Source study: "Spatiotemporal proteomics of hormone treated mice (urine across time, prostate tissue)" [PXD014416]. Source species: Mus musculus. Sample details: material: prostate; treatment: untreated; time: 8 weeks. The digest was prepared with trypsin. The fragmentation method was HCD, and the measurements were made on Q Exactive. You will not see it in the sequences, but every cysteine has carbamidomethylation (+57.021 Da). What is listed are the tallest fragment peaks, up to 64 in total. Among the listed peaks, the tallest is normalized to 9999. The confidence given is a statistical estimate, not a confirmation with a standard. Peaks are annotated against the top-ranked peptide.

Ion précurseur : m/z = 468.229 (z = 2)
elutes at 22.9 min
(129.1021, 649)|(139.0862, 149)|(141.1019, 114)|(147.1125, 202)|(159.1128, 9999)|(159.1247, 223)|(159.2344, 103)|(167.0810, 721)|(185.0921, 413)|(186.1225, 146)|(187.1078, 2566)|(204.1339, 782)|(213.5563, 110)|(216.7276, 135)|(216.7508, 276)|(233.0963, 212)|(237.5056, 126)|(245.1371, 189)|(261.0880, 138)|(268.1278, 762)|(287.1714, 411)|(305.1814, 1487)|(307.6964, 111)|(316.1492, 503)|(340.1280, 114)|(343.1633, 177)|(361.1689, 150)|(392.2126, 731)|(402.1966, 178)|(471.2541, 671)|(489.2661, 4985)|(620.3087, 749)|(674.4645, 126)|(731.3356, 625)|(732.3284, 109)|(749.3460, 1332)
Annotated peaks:
159.11,a2
489.27,y5
187.11,b2
305.18,y3
749.35,y7
204.13,y2
620.31,y6
392.21,y4
167.08,int. PS-H2O
471.25,y5-H2O
129.10,y1-H2O
731.34,y7-H2O
316.15,b3
185.09,int. PS
287.17,y3-H2O
233.10,int. EM-CO
147.11,y1
245.14,y5++
343.16,int. PSTG
186.12,y2-H2O
261.09,int. EM
732.33,b7
Candidate sequences: {"SVEMPSTGK": 0.99}
PTMs: none
Theoretical neutral mass: 934.4430 Da
Bond coverage: 7 of 8
Neutral mass: 934.443 Da
Residues the ladder does not order: S1-V2